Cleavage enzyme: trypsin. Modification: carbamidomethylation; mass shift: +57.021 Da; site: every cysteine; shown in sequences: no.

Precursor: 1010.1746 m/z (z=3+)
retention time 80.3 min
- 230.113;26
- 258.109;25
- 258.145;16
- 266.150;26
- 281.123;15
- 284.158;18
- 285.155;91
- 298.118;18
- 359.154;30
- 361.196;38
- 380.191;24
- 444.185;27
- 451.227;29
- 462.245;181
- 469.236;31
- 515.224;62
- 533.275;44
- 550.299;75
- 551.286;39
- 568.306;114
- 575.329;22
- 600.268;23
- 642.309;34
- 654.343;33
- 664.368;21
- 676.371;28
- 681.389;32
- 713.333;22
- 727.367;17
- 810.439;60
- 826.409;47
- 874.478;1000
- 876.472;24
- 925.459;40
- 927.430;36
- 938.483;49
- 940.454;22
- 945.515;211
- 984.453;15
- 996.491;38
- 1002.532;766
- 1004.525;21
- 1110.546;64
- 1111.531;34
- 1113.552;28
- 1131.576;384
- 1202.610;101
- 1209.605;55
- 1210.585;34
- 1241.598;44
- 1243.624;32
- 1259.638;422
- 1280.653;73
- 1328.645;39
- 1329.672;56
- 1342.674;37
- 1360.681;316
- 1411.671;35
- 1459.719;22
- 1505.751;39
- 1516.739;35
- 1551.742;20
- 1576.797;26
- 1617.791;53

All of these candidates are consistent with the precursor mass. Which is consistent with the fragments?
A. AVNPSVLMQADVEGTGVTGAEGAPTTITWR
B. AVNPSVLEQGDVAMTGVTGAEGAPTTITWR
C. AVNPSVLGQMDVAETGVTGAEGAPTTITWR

Select B (AVNPSVLEQGDVAMTGVTGAEGAPTTITWR). How many b and y ions match? 18 for A, 22 for B and 18 for C.

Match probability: 99%
Annotated peaks:
361.196 → y2
462.245 → y3
575.329 → y4
676.371 → y5
874.478 → y7
945.515 → y8
1002.532 → y9
1131.576 → y10
1202.610 → y11
1259.638 → y12
1360.681 → y13
1617.791 → y16
285.155 → b3
469.236 → b5
568.306 → b6
681.389 → b7
810.439 → b8
938.483 → b9
1110.546 → b11
1209.605 → b12
1280.653 → b13
1411.671 → b14
1113.552 → y10-18
1342.674 → y13-18
451.227 → b5-18
550.299 → b6-18
551.286 → b6-17
664.368 → b7-17
1551.742 → b16-18
230.113 → int(TGA)
258.109 → int(EQ)
258.145 → int(TGV)
266.150 → int(PSV-18)
284.158 → int(PSV)
359.154 → int(TGAE)
654.343 → int(PSVLEQ)